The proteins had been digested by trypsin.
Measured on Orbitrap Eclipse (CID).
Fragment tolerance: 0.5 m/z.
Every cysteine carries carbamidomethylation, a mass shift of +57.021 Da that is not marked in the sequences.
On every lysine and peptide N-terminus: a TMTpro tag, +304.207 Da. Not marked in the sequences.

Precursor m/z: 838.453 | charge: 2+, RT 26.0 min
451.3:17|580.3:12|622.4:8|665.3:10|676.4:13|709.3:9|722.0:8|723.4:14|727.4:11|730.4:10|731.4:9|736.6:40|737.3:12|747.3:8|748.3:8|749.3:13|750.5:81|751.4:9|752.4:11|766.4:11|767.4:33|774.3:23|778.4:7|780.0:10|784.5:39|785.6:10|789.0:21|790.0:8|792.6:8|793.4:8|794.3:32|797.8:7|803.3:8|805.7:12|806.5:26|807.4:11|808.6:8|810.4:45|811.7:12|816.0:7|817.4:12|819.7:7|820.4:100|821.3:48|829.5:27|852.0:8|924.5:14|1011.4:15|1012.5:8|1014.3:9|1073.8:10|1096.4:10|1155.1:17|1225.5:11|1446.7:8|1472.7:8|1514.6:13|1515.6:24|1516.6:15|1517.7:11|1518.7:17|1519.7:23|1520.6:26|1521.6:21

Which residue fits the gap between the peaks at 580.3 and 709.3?
Spacing 129.0 -> glutamate (E), residue mass 129.0.

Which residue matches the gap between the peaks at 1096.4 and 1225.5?
The step is 129.1; glutamate (E) has residue mass 129.0 and matches it.

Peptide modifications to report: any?
None.

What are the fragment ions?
{"y2": 580.3, "y3": 709.3, "y5": 924.5, "y6": 1011.4, "b4": 665.3, "b5": 752.4, "b8": 1096.4, "b9": 1225.5, "y4-NH3": 820.4, "y1 or a2": 451.3, "parent-H2O 2+": 829.5, "y4-NH3 13C": 821.3, "y6 13C": 1012.5}

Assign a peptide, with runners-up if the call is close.
SSSVSSQEEK [fairly confident]